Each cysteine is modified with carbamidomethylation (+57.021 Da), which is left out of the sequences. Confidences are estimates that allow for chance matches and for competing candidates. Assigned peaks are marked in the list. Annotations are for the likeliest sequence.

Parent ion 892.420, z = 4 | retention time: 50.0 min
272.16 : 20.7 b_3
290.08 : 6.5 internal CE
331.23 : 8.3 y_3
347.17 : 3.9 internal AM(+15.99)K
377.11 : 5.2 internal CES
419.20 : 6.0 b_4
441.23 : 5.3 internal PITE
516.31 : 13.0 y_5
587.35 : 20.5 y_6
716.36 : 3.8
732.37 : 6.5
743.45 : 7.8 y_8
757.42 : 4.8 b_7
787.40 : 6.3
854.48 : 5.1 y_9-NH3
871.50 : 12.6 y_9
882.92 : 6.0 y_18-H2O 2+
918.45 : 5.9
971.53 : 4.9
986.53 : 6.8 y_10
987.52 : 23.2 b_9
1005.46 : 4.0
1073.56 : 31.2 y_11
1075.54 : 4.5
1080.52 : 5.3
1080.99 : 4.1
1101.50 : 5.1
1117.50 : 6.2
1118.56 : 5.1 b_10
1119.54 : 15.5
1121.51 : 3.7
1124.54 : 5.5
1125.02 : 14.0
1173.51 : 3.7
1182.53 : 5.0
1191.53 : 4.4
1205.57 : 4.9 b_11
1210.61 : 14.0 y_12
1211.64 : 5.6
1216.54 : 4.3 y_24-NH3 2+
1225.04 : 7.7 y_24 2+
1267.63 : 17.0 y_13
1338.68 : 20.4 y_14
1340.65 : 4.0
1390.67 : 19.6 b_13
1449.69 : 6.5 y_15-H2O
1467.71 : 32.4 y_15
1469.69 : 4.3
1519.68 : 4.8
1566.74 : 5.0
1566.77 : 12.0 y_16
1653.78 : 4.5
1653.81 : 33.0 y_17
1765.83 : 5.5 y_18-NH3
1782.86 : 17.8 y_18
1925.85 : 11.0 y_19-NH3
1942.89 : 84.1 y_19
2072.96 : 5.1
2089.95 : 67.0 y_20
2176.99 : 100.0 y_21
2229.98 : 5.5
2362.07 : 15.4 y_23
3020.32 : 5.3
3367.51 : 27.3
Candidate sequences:
- SIAM(+15.99)KPITEMSNASFCESVEAGHSDQGVAGQIAK	99%
Mods: oxidation on M4; Calculated monoisotopic mass: 3565.6487 Da; Source protein: 3'(2'),5'-bisphosphate nucleotidase (SMACR_00652, A0A8S8ZY43); Residues: 297-330; Organism: Sordaria macrospora

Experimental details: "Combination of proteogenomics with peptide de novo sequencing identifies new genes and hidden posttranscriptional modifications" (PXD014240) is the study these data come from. The material is from Sordaria macrospora. Recorded for this sample: strain: R19027 (wild type); genotype: wild type; genome: PRJNA391581; material: mycelium; time: 7 days; medium: BMM liquid medium; method: trypsin digestion, pH 8. Proteins were digested with trypsin.